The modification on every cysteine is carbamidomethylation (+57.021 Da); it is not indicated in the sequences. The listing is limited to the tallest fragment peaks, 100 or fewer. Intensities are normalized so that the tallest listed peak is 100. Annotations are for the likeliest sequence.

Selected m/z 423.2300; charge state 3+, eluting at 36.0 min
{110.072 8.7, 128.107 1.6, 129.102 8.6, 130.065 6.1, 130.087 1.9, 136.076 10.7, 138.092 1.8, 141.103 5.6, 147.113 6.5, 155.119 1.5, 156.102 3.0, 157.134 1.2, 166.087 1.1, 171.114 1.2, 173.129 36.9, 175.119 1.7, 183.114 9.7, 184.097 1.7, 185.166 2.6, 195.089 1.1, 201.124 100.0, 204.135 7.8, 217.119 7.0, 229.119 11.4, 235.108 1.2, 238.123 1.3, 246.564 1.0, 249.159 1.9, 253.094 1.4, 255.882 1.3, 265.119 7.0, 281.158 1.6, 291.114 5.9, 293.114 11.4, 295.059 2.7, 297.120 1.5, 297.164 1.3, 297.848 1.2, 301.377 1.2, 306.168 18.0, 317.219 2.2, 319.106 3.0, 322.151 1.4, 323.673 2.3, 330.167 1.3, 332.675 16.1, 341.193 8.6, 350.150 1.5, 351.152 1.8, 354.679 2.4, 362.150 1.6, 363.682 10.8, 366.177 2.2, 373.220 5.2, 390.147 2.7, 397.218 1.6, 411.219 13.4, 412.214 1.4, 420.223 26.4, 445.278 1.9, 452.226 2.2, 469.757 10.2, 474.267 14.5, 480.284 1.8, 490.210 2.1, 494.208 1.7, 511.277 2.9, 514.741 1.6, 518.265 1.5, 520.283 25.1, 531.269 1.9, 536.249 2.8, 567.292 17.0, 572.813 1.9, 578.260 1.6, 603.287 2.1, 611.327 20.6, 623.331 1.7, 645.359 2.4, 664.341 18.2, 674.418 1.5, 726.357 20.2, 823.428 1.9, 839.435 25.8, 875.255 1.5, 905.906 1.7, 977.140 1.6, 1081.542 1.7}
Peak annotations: {"217.119": "y2 +PT", "373.220": "y3 +R", "474.267": "y4 +T", "611.327": "y5 +H", "306.168": "y5^2", "726.357": "y6 +D", "363.682": "y6^2", "839.435": "y7 +L", "420.223": "y7^2", "469.757": "y8^2 +V", "520.283": "y9^2 +T", "229.119": "b2 +DL", "330.167": "b3 +T", "297.164": "y5-H2O^2", "354.679": "y6-H2O^2", "511.277": "y9-H2O^2", "411.219": "b4-H2O", "201.124": "a2", "253.094": "internal-DH", "366.177": "internal-LDH", "110.072": "imm H"}
Peptide: DLTVLDHTRPT
Probability: 0.99
Next best: n/a
Modified residues: none | Elemental formula: C54H90N16O19 | Matched intensity: 55% | Protein: Lysine-specific demethylase 4B (KDM4B, O94953) | Protein positions: 338-348 | Taxon: Homo sapiens | Observed mass: 1266.668 Da

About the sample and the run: Sample organism: Homo sapiens. Fragmentation mode: HCD.